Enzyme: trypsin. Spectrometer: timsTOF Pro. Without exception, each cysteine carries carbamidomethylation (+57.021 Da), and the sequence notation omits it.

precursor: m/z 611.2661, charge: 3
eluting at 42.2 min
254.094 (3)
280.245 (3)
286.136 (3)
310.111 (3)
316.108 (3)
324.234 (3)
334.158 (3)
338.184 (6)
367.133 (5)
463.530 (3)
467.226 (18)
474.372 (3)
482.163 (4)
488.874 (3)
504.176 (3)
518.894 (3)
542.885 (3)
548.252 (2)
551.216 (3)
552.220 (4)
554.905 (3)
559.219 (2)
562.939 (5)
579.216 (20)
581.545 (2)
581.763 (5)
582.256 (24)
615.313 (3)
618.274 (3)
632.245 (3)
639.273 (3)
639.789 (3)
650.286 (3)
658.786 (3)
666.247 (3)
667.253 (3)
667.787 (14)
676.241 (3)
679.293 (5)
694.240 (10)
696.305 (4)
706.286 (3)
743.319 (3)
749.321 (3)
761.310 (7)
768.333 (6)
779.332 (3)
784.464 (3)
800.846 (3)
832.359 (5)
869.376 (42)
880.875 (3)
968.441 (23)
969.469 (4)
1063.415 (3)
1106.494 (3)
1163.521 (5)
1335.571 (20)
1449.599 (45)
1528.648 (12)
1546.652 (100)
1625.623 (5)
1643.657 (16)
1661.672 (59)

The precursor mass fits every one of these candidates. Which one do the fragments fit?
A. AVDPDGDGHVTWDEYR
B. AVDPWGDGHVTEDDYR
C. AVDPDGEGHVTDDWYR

A, that is, AVDPDGDGHVTWDEYR.

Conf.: near certain
Ion assignments:
m/z 286.136: b3
m/z 310.111: int(DGH)
m/z 338.184: y2
m/z 367.133: int(GDGH)
m/z 467.226: y3
m/z 579.216: int(PDGDGH)
m/z 581.763: y9^2+
m/z 582.256: y4
m/z 639.273: y10^2+
m/z 658.786: y11-H2O^2+
m/z 667.787: y11^2+
m/z 768.333: y5
m/z 869.376: y6
m/z 880.875: y15^2+
m/z 968.441: y7
m/z 1449.599: y12
m/z 1528.648: y13-H2O
m/z 1546.652: y13
m/z 1643.657: y14-H2O
m/z 1661.672: y14